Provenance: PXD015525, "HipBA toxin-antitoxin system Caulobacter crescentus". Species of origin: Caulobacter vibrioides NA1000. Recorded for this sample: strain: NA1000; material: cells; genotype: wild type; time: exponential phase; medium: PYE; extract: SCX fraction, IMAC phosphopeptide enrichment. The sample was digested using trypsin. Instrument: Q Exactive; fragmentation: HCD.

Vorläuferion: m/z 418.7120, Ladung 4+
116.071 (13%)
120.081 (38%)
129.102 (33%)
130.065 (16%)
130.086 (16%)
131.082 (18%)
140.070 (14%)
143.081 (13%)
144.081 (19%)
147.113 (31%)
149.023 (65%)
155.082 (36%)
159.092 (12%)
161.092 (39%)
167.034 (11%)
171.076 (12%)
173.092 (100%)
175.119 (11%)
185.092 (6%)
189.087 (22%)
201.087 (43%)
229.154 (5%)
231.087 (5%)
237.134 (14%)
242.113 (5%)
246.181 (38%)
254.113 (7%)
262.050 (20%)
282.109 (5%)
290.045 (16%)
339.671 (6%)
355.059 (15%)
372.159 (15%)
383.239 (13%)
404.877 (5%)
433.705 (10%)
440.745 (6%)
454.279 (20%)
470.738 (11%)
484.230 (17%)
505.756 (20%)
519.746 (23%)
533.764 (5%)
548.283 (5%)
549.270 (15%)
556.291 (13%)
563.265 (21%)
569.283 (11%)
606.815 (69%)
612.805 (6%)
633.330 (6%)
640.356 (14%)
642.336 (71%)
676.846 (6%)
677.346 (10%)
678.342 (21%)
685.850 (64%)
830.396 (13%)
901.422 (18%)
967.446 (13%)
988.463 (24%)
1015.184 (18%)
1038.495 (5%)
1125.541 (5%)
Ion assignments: y_1+ +K (147.113), y_2+ +V (246.181), y_3+ +H (383.239), y_4+ +A (454.279), y_5+ +W (640.356), y_8++ +ERW (556.291), y_9++ +T (606.815), y_9+++ (404.877), y_10++ +A (642.336), y_11++ +S (685.850), b_2+ +AE (201.087), y_1-H2O+ (129.102), y_1-NH3+ (130.086), y_2-NH3+ (229.154), y_10-H2O++ (633.330), y_11-H2O++ (676.846), a_2+ (173.092), internal TS-CO (161.092), internal TS-H2O (171.076), internal TS (189.087), internal HV (237.134), immonium W (159.092), y_11-H2O++ M+1 (677.346)
Peptide: AETSATERWWAHVK [firm]
Modifications: none
Monoisotopic mass: 1670.8165 Da
Precursor error: +1.4 ppm
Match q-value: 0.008
Species: Caulobacter vibrioides
Specificity: one end was not made by the enzyme
Order taken from the database: A1-E2, E7-W9